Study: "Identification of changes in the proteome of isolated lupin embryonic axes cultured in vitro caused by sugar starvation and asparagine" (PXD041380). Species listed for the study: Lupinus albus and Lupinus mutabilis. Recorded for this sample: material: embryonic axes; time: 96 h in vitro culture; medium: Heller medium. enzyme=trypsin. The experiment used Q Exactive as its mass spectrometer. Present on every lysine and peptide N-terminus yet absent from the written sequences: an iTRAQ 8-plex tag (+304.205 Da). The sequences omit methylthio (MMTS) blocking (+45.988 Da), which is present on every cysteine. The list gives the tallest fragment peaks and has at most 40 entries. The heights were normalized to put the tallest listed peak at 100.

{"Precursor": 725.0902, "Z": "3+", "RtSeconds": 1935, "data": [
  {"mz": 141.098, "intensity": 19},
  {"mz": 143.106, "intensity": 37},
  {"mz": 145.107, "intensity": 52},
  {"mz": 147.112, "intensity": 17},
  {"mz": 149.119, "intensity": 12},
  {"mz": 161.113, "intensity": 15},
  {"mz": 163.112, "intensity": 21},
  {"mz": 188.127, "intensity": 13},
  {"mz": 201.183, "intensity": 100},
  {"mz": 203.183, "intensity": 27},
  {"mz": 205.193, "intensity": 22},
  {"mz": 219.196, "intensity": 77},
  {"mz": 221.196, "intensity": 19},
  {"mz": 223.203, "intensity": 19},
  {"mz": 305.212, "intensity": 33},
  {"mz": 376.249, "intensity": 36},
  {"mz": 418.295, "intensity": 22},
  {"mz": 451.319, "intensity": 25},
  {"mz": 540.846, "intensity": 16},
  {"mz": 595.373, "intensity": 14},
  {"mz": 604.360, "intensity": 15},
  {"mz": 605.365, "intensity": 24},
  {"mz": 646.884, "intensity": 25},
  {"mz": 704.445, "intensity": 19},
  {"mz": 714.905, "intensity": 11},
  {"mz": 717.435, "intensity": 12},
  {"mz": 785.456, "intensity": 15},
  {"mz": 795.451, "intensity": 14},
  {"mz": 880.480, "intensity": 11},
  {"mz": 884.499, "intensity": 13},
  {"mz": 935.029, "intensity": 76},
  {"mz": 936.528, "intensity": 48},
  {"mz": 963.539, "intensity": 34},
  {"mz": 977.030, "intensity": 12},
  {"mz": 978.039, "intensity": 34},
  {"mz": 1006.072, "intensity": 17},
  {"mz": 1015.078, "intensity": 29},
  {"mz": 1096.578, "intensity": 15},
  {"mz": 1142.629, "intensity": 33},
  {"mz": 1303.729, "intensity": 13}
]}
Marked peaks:
b1	376.25
y7	963.54
whole tag	305.21
y1	451.32
b3	604.36
y10++	785.46
y5	795.45
y3	595.37
Sequence: AIDSSKPAAESGK (about even); alternatively ALDSSKPAAESGK (about even)
Observed mass: 2172.249 Da